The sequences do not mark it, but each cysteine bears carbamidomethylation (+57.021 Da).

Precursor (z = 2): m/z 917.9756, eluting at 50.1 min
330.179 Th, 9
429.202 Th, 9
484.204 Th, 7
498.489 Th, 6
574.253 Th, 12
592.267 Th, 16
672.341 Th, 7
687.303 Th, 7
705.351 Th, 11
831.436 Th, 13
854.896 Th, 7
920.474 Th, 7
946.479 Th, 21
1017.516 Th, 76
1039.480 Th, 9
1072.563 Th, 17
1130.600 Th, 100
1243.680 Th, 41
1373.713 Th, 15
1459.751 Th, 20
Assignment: LDFSEILADEIEAELK 90%
Modifications: none
Monoisotopic mass: 1833.9248 Da
Precursor mass error: +6.5 ppm
Matched intensity: 78%
Bond coverage: 6 of 15
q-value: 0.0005
Neutral mass: 1833.937 Da
Order not fixed by the main ion series: L1-F3, S4-E5, E10-K16
Peak labels: 429.202 internal LADE | 574.253 b5-H2O | 592.267 b5 | 705.351 b6 | 831.436 y7 | 946.479 y8 | 1017.516 y9 | 1130.600 y10 | 1243.680 y11 | 1459.751 y13

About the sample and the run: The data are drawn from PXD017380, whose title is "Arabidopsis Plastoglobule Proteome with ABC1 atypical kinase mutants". Taxon: Arabidopsis thaliana. Experimental condition: strain: Col-0; time: 2.5 weeks growth; medium: soil, 16 hour photoperiod. The protease here was trypsin. Instrument used: Q Exactive.